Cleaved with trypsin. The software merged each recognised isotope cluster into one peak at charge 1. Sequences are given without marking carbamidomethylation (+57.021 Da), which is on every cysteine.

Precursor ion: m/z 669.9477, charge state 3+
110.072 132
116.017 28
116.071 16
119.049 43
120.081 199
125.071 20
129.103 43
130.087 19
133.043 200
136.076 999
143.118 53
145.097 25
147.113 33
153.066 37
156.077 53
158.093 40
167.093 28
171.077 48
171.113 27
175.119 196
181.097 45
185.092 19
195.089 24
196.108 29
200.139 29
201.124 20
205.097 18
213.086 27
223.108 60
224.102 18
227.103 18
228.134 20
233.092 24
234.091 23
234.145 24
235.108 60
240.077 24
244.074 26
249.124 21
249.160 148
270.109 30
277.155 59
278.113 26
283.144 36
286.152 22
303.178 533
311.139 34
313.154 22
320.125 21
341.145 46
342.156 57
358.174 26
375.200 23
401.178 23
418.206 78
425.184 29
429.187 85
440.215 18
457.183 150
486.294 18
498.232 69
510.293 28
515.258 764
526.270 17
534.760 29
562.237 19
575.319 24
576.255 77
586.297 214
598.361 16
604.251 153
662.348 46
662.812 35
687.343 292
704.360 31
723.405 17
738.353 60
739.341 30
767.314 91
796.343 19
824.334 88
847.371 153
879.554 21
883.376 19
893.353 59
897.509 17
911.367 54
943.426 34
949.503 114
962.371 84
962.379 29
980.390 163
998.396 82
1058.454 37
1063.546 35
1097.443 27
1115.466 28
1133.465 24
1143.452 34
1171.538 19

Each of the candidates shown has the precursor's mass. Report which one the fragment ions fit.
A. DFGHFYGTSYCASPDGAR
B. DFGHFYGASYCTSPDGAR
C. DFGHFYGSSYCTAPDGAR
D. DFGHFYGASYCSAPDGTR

C, that is, DFGHFYGSSYCTAPDGAR. b and y ions that find a matching peak: 9 for A, 9 for B, 14 for C and 6 for D.

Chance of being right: 0.99
Annotation:
| m/z | ion |
|---|---|
| 110.072 | imm(H) |
| 120.081 | imm(F) |
| 133.043 | imm(C(cam)) |
| 136.076 | imm(Y) |
| 158.093 | y_1-NH3 |
| 167.093 | int. GH-CO |
| 175.119 | y_1 |
| 185.092 | int. PD-CO |
| 195.089 | int. GH |
| 205.097 | int. FG |
| 213.086 | int. PD |
| 235.108 | a_2 |
| 249.124 | y_5-H2O 2+ |
| 270.109 | int. PDG |
| 283.144 | int. FY-CO |
| 286.152 | y_3-NH3 |
| 303.178 | y_3 |
| 311.139 | int. FY |
| 320.125 | b_3 |
| 341.145 | int. APDG |
| 342.156 | int. FGH |
| 401.178 | y_4-NH3 |
| 418.206 | y_4 |
| 429.187 | a_4 |
| 457.183 | b_4 |
| 498.232 | y_5-NH3 |
| 515.258 | y_5 |
| 576.255 | a_5 |
| 586.297 | y_6 |
| 604.251 | b_5 |
| 687.343 | y_7 |
| 767.314 | b_6 |
| 796.343 | a_7 |
| 824.334 | b_7 |
| 847.371 | y_8 |
| 883.376 | a_8 |
| 893.353 | b_8-H2O |
| 911.367 | b_8 |
| 980.390 | b_9-H2O |
| 998.396 | b_9 |
| 1143.452 | b_10-H2O |